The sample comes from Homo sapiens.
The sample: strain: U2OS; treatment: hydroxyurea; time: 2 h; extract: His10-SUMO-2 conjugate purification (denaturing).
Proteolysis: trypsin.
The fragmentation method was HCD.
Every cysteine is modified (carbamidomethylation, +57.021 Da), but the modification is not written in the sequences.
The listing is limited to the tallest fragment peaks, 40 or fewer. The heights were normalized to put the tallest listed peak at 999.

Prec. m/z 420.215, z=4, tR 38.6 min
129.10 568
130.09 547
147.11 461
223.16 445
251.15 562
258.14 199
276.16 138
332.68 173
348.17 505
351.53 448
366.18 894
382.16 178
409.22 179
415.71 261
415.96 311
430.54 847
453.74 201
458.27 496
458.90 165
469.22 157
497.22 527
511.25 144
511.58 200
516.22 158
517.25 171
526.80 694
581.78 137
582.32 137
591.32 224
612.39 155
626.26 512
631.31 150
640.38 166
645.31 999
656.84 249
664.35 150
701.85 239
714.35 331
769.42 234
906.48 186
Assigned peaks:
129.10 y1-H2O
130.09 y1-NH3
147.11 y1
223.16 a2
251.15 b2
258.14 y2-H2O
276.16 y2
348.17 b3-H2O
351.53 y8^3
366.18 b3
382.16 b6^2
415.71 precursor-H2O^4
415.96 precursor-NH3^4
430.54 b10^3
458.27 y7^2
469.22 a4
497.22 b4
511.25 b12^3
511.58 b12^3 13C
516.22 b8-NH3^2
526.80 y8^2
582.32 y9-H2O^2
591.32 y9^2
626.26 b5
645.31 b10^2
656.84 y10^2
701.85 b11^2
714.35 y11^2
What it could be: {"HLDMEHERLQLEK": "99%"}
Chemical formula: C71H116N22O23S; Share of listed intensity explained: 85%; Backbone bonds with an ion: 8 of 12; From protein: Myb/SANT-like DNA-binding domain-containing protein 4 (MSANTD4, Q8NCY6); Residues: 242-254; Organism: Homo sapiens; Order taken from the database: H1-L2, E7-Q10